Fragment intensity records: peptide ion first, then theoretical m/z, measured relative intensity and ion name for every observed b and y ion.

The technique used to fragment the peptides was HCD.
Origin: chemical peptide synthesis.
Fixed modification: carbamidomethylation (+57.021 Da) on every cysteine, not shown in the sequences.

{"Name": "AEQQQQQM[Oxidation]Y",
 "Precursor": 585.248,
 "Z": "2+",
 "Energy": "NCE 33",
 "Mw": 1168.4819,
 "peak_mz": [182.08, 201.09, 329.15, 457.20, 585.26, 713.32, 841.38],
 "rel": [64, 100, 67, 77, 53, 38, 30],
 "annotation": ["y1+", "b2+", "b3+", "b4+", "b5+", "b6+", "b7+"]}

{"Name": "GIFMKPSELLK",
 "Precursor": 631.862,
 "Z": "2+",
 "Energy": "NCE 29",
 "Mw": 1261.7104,
 "peak_mz": [147.11, 171.11, 260.20, 318.18, 373.28, 407.76, 445.73, 449.22, 473.28, 502.32, 546.81, 577.32, 589.36, 603.35, 674.37, 686.41, 814.50, 890.44, 945.54, 1003.53, 1092.61, 1116.61],
 "rel": [23, 13, 13, 54, 6, 8, 1, 6, 7, 1, 72, 2, 3, 5, 1, 100, 42, 12, 33, 19, 27, 12],
 "annotation": ["y1+", "b2+", "y2+", "b3+", "y3+", "y7++", "b8++", "b4+", "y8++", "y4+", "y9++", "b5+", "y5+", "y10++", "b6+", "y6+", "y7+", "b8+", "y8+", "b9+", "y9+", "b10+"]}

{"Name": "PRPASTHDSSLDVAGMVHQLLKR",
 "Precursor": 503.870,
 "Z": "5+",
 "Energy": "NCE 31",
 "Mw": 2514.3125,
 "peak_mz": [175.12, 254.16, 303.21, 342.21, 361.21, 374.20, 384.89, 397.75, 416.30, 417.92, 422.20, 431.71, 447.29, 475.23, 512.81, 518.74, 529.38, 541.32, 575.29, 576.84, 610.33, 626.37, 632.80, 657.44, 682.33, 683.88, 746.36, 747.39, 794.50],
 "rel": [6, 3, 2, 1, 3, 1, 5, 16, 2, 1, 4, 6, 8, 7, 7, 15, 4, 57, 6, 48, 2, 7, 100, 9, 11, 5, 2, 2, 9],
 "annotation": ["y1+", "b2+", "y2+", "y8+++", "y9+++", "b7++", "y10+++", "y6++", "y3+", "y11+++", "b12+++", "b8++", "y7++", "b9++", "y8++", "b10++", "y4+", "y9++", "b11++", "y10++", "b6+", "y11++", "b12++", "y5+", "b13++", "y12++", "b15++", "b7+", "y6+"]}